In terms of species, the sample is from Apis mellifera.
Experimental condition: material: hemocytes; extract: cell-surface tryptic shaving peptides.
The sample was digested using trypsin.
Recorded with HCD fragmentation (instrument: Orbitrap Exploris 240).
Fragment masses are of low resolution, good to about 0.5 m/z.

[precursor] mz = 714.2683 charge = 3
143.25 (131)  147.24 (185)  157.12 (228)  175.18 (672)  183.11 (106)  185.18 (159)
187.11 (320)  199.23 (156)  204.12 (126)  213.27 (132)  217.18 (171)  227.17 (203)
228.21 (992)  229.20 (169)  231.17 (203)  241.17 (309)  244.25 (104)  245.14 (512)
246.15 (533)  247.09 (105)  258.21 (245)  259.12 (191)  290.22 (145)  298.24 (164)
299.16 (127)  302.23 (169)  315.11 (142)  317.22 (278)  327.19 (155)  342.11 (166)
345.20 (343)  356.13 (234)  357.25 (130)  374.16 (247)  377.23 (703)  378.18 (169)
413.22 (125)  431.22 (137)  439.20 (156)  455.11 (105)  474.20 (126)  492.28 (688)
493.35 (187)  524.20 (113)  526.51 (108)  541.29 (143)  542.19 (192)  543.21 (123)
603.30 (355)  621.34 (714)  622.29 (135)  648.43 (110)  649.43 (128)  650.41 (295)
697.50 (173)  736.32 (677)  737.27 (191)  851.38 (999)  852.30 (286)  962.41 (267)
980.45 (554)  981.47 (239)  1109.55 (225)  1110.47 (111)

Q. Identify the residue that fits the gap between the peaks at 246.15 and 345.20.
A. Taking the difference yields 99.05, in agreement with valine (V), residue mass 99.07.

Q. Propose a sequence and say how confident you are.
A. SSAVQEGEDEEEDDEDSDR, probability 99%

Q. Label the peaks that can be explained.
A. 147.24: a2+, 157.12: b2-H2O+ or y1-H2O+, 175.18: y1+ or b2+, 228.21: b3-H2O+, 246.15: b3+, 290.22: y2+, 317.22: a4+, 327.19: b4-H2O+, 345.20: b4+, 377.23: y3+, 378.18: y3+ isotope, 492.28: y4+, 493.35: y4+ isotope, 603.30: y5-H2O+, 621.34: y5+, 622.29: y5+ isotope, 736.32: y6+, 737.27: y6+ isotope, 851.38: y7+, 852.30: y7+ isotope, 962.41: y8-H2O+, 980.45: y8+, 981.47: y8+ isotope, 1109.55: y9+, 1110.47: y9+ isotope

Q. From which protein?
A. Chromodomain-helicase-DNA-binding protein Mi-2 homolog isoform X1 (552031, A0A7M7IIL5), residues 229 to 247; the same sequence is also encoded elsewhere (other genes: 1).